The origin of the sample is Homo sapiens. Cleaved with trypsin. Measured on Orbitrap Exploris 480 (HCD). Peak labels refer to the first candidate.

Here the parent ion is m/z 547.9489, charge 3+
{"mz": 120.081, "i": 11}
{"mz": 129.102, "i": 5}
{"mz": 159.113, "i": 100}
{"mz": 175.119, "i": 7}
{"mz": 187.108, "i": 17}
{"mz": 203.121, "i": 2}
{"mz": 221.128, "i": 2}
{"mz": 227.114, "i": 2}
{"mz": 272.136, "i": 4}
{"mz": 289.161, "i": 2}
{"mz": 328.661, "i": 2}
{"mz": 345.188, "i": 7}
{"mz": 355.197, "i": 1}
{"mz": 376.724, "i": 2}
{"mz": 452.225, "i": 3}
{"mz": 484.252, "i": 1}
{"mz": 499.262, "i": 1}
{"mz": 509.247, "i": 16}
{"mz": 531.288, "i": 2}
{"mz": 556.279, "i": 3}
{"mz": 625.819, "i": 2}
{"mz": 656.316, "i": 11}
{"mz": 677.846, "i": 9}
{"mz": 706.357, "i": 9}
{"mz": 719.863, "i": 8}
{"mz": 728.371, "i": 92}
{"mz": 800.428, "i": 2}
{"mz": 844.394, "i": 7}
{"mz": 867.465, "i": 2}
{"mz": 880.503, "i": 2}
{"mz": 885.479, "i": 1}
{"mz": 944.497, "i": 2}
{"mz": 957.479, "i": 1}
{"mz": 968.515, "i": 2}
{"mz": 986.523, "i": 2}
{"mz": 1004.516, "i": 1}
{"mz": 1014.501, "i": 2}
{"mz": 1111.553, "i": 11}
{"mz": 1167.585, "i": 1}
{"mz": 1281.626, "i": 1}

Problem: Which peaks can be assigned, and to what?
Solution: {"175.119": "y1 +R", "289.161": "y2 +N", "452.225": "y3 +Y", "509.247": "y4 +G", "656.316": "y5 +F", "328.661": "y5^2", "844.394": "y7 +ST", "957.479": "y8 +I", "1014.501": "y9 +G", "1111.553": "y10 +P", "556.279": "y10^2", "677.846": "y12^2 +SR", "728.371": "y13^2 +T", "187.108": "b2 +SV", "531.288": "b5 +TSR", "885.479": "b9", "986.523": "b10 +T", "272.136": "y2-NH3", "625.819": "y11-NH3^2", "719.863": "y13-NH3^2", "867.465": "b9-H2O", "968.515": "b10-H2O", "159.113": "a2", "345.188": "int TSR", "355.197": "int PGIS", "120.081": "imm. F"}

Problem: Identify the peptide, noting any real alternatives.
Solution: SVTSRPGISTFGYNR
Match confidence: 0.99